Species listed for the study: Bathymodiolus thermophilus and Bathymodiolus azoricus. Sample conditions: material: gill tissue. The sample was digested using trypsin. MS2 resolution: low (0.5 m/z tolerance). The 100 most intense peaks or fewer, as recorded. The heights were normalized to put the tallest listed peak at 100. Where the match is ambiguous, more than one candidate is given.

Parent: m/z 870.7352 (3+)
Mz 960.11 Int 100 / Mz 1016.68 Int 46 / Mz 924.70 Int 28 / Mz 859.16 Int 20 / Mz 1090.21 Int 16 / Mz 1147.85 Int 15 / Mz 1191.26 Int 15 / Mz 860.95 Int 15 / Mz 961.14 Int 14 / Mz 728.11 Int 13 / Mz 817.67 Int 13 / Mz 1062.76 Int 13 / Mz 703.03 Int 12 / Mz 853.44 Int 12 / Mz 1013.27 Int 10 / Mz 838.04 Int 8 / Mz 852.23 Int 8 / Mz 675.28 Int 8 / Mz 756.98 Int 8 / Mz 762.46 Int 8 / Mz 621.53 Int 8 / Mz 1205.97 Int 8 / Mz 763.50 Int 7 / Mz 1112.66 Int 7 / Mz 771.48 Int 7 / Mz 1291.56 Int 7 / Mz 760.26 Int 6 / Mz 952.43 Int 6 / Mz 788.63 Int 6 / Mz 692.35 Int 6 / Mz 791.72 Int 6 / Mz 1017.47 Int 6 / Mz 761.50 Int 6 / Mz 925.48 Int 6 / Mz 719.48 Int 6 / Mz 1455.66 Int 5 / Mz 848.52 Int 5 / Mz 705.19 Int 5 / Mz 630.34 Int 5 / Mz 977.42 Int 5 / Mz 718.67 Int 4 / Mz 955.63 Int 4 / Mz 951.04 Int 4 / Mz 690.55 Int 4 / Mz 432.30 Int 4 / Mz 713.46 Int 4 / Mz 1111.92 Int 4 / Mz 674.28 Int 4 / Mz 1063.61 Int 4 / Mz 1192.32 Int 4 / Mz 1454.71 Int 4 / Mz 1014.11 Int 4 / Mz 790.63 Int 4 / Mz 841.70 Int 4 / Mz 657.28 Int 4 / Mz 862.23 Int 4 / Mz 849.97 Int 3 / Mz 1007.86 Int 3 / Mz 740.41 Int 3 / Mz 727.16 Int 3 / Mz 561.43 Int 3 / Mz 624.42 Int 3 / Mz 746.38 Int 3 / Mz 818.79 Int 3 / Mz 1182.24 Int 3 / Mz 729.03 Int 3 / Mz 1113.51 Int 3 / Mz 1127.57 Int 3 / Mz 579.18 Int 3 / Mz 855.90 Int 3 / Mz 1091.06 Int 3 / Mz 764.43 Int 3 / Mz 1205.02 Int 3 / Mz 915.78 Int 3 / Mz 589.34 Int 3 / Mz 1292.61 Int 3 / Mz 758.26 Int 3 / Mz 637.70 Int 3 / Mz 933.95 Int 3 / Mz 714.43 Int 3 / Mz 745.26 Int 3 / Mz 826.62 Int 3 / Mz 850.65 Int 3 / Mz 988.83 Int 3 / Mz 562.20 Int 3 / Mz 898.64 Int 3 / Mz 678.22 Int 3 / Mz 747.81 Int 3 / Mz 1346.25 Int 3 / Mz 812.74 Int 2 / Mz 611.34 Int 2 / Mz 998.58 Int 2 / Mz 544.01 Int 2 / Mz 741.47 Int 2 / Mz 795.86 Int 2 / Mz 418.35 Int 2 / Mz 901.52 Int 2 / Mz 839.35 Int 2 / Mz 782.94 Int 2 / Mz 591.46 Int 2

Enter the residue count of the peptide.
It has 22 residues.

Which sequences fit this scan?
1. DNSDFIAITNDYPQQEETRPEK, probability 99%

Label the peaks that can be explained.
960.11 y16^2; 1016.68 y17^2 or y8; 924.70 y15^2; 1090.21 y18^2; 1147.85 y19^2; 1191.26 y20^2; 817.67 y13^2; 703.03 y11^2; 675.28 b6-17; 692.35 b6; 630.34 y5; 977.42 b9; 579.18 b5

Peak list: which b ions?
b5, b6 and b9.